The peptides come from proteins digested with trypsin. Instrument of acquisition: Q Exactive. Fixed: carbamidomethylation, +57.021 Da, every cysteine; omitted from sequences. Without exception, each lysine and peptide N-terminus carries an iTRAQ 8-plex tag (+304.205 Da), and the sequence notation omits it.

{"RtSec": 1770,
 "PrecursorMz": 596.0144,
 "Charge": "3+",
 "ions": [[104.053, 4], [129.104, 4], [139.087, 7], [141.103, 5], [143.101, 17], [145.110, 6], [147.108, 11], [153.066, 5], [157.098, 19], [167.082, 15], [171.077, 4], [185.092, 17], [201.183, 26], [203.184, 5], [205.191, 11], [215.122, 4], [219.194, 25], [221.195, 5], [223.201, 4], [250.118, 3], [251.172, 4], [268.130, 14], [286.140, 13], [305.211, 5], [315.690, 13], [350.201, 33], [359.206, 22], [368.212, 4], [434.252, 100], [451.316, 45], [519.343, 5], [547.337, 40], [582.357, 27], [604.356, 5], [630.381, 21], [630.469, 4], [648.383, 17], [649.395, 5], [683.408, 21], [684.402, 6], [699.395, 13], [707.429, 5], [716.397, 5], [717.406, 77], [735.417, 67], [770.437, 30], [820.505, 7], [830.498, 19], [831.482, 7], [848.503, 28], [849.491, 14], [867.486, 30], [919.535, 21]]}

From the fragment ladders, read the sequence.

Precursor neutral mass is 1785.021 Da (m/z 596.0144, charge state 3+).

Reading from the C-terminal end, the y series starts at water plus a proton (19.018):
y1 451.316: +432.298 = K(+304.21)
y2 582.357: +131.041 = M
y3 683.408: +101.051 = T
y4 770.437: +87.029 = S
y5 867.486: +97.049 = P
Final y -> MH+: 918.54 = a gap that this step does not resolve

Series: b; read from: N-terminus; start: a proton (1.007):
b1 434.252: +433.245 = E with the terminal +304.21
b2 547.337: +113.085 = L/I
b3 648.383: +101.046 = T
b4 735.417: +87.034 = S
b5 848.503: +113.086 = L/I
b6 919.535: +71.032 = A

This spectrum was matched to EITSLAPSTMK, which has a computed mass of 1785.017 Da. The masses do not tell L from I, so that choice is not read from the ladders.

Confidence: probable, 90%
Peaks accounted for:
Imm-M	104.05
internal-PS-CO	157.10
internal-PS-H2O	167.08
internal-PS	185.09
internal-PST-H2O	268.13
internal-PST	286.14
intact tag	305.21
b1	434.25
y1	451.32
a2	519.34
b2	547.34
y2	582.36
b3-H2O	630.38
b3	648.38
y3	683.41
b4-H2O	717.41
b4	735.42
y4	770.44
a5	820.51
b5-H2O	830.50
b5	848.50
y5	867.49
b6	919.54